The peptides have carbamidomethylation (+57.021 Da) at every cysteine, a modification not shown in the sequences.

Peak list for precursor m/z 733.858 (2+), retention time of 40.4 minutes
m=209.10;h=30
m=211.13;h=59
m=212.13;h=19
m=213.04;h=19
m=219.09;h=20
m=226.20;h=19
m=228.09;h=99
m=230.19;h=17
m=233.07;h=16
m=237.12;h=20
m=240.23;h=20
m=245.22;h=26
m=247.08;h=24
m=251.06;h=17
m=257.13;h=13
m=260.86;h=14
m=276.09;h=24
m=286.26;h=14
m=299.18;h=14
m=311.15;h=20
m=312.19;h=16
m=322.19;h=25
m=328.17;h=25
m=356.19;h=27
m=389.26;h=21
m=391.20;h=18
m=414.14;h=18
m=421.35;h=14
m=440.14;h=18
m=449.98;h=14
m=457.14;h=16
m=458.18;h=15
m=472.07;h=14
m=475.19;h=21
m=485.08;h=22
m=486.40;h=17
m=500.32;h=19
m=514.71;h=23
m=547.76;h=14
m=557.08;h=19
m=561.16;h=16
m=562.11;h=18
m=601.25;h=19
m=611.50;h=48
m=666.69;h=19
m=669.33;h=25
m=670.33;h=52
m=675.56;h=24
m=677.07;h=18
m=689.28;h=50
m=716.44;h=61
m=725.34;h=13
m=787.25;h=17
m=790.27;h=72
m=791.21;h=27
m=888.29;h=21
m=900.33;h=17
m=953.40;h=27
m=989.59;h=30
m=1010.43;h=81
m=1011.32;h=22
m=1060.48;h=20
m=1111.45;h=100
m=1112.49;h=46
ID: VQQTGYTGFYFR
Confidence: 0.99
PTMs: none | Elemental formula: C69H95N17O19 | Share of listed intensity explained: 42% | Bond coverage: 8 of 11 | Taxon: Bacillus subtilis | Precursor neutral mass: 1465.701 Da
Explained peaks: {"322.19": "y2", "485.08": "y3", "689.28": "y5", "790.27": "y6", "953.40": "y7", "1010.43": "y8", "1111.45": "y9", "228.09": "b2", "356.19": "b3", "457.14": "b4", "211.13": "b2-NH3", "440.14": "b4-NH3", "328.17": "a3", "791.21": "y6 M+1", "1011.32": "y8 M+1", "1112.49": "y9 M+1"}

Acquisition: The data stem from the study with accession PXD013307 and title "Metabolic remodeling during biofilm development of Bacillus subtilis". The sample analysed here came from Bacillus subtilis subsp. subtilis NCIB 3610 = ATCC 6051 = DSM 10. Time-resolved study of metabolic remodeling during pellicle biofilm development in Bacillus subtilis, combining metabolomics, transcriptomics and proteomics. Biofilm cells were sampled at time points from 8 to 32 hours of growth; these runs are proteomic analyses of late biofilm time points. Sample conditions: strain: NCIB 3610; material: pellicle biofilm cells; time: 28 h. Protease: trypsin. Note that fragmentation was by HCD. Fragment tolerance: 0.5 m/z.